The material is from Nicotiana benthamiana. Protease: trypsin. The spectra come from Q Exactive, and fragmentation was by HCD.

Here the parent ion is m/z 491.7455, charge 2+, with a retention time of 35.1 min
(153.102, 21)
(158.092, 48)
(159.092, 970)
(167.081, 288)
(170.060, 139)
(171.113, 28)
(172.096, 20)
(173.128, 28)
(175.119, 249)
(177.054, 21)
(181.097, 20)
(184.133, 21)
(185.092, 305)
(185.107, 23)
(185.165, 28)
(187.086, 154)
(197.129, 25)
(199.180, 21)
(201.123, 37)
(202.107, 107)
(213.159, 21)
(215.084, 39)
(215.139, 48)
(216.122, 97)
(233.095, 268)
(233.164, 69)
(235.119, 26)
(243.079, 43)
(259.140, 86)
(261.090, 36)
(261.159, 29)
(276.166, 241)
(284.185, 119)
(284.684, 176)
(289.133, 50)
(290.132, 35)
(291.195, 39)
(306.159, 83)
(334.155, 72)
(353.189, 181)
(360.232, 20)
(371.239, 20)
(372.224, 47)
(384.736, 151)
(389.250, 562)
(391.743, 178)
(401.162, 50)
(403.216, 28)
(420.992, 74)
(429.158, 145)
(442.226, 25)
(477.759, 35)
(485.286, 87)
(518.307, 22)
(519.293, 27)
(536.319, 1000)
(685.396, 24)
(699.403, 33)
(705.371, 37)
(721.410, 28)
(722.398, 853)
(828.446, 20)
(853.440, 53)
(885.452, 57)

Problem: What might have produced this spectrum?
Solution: EMWFLTR
Estimated confidence: 99%

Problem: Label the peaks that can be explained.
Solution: 158.092 y1-NH3; 159.092 W immonium; 175.119 y1; 197.129 int LT-H2O; 215.139 int LT; 233.095 a2; 233.164 int FL-CO; 243.079 b2-H2O; 259.140 y2-NH3; 261.090 b2; 261.159 int FL; 276.166 y2; 306.159 int WF-CO; 334.155 int WF; 353.189 y5-NH3(2+); 371.239 y3-H2O; 372.224 y3-NH3; 389.250 y3; 429.158 b3-H2O; 518.307 y4-H2O; 519.293 y4-NH3; 536.319 y4; 705.371 y5-NH3; 722.398 y5; 853.440 y6

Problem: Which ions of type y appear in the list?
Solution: y1, y2, y3, y4, y5 and y6.

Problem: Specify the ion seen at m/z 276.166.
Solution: Peak at m/z 276.166, assigned y2: the last 2 residues (TR), charge 1+.

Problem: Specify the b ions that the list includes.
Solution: b2.